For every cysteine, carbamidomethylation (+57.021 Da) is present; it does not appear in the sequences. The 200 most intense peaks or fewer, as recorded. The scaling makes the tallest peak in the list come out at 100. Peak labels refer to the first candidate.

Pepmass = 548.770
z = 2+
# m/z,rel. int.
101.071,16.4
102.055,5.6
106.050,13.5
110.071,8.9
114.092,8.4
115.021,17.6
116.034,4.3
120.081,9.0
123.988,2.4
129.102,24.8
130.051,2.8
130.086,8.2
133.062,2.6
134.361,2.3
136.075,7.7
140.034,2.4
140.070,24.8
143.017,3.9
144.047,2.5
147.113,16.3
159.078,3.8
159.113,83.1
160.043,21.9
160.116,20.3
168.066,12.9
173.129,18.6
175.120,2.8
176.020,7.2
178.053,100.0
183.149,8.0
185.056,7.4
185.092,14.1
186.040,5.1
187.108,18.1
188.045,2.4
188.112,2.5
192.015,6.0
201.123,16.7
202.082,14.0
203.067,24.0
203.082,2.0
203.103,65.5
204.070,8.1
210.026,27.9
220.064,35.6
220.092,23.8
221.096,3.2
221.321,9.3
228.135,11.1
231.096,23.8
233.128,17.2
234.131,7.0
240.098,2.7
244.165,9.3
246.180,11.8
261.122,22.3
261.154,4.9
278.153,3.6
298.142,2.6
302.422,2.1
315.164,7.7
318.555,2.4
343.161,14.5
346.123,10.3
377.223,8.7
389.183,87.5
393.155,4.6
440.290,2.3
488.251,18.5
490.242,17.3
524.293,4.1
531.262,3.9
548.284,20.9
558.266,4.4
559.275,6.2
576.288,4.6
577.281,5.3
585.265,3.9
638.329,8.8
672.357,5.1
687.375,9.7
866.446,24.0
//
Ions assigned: Imm-E = 102.055, Imm-F = 120.081, y1-H2O = 129.102, y1-NH3 = 130.086, y1 = 147.113, a2 = 203.103, b2 = 231.096, y2 = 246.180, b3 = 346.123, y3 = 377.223, y4 = 524.293, y5 = 638.329, y7 = 866.446
Candidate: TEDINFMVK (99%)
Modified residues: none | Chemical formula: C48H77N11O16S | Calculated monoisotopic mass: 1095.5270 Da | Neutral mass: 1095.525 Da | Stretches of unproven order: T1-E2

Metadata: The protease used was trypsin. Mass spectrometer: Orbitrap Fusion. The peak lists were processed by MaxQuant, which moves fragments of known charge to their 1+ m/z.